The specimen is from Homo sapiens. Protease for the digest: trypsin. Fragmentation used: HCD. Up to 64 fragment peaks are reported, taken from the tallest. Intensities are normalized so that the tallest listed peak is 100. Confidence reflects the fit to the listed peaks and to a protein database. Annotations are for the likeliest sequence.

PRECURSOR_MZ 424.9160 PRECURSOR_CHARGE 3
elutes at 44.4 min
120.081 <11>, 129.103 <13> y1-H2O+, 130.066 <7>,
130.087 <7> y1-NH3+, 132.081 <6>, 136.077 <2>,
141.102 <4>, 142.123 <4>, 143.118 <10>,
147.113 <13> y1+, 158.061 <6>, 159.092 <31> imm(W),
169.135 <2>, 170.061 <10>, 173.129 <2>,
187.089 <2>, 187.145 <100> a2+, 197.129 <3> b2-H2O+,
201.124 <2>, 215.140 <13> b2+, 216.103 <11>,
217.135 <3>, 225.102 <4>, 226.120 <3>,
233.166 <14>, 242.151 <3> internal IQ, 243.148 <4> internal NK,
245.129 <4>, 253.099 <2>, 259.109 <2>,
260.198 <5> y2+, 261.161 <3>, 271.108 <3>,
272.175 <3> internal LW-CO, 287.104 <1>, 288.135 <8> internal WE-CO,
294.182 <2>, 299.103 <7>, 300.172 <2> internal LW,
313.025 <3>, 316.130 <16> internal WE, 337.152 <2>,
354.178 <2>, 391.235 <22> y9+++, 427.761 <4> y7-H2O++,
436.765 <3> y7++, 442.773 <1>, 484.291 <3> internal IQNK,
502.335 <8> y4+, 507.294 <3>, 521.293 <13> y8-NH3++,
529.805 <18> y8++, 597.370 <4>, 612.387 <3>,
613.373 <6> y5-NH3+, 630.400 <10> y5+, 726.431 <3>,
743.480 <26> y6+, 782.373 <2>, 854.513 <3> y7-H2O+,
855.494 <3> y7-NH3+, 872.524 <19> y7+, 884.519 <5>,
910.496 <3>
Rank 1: TLWEIQNKLK (very strong)
Explained intensity: 69% | Bonds covered: 8 of 9 | Protein: L-lactate dehydrogenase A-like 6B (LDHAL6B, Q9BYZ2) | Residues: 371-380 | Species: Homo sapiens